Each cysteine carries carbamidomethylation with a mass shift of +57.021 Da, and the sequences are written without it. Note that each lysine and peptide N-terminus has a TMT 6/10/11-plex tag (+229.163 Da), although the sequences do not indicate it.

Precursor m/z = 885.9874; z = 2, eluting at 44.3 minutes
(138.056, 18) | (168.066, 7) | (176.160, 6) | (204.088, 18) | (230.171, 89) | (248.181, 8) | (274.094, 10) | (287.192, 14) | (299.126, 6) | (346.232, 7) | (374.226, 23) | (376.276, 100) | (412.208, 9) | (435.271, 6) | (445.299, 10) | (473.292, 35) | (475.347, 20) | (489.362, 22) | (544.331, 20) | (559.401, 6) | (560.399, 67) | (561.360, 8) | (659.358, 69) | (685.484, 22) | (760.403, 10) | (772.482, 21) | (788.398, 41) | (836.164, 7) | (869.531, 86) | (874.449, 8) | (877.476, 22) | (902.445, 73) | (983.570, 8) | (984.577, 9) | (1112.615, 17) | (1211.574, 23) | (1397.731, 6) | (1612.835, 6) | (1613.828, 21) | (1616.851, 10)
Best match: GSVADENPPDALK
How sure: 99%
Share of listed intensity explained: 81% | Backbone bonds with an ion: 11 of 12 | Protein's organism: Oreochromis niloticus | Precursor neutral mass: 1769.960 Da | Residues whose order the peaks leave open: P9-D10
What each peak is: y1 (376.276), tag ion (230.171), y6 (869.531), b7 (902.445), b5 (659.358), y3 (560.399), b6 (788.398), b3 (473.292), b2 (374.226), b10 (1211.574), parent-NH3++ (877.476), y2 (489.362), y5 (772.482), b4 (544.331), y8 (1112.615), b1 (287.192), a6 (760.403), a3 (445.299), y7 M+1 (984.577), a7 (874.449), y7 (983.570), a2 (346.232), y6++ (435.271)

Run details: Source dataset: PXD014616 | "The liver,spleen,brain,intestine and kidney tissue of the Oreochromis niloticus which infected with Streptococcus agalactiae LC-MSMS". The sample material stems from Oreochromis niloticus niloticus. Nile tilapia were infected with a virulent Streptococcus agalactiae strain (HN016) or its attenuated passage-derived strain (YM001), alongside uninfected controls, to study how the pathogen causes acute meningitis. Host tissues were analysed by TMT-labelled quantitative proteomics with high-pH peptide fractionation. Conditions of this sample: fraction: 5. The proteins underwent trypsin digestion. Acquisition details: instrument Q Exactive, fragmentation HCD.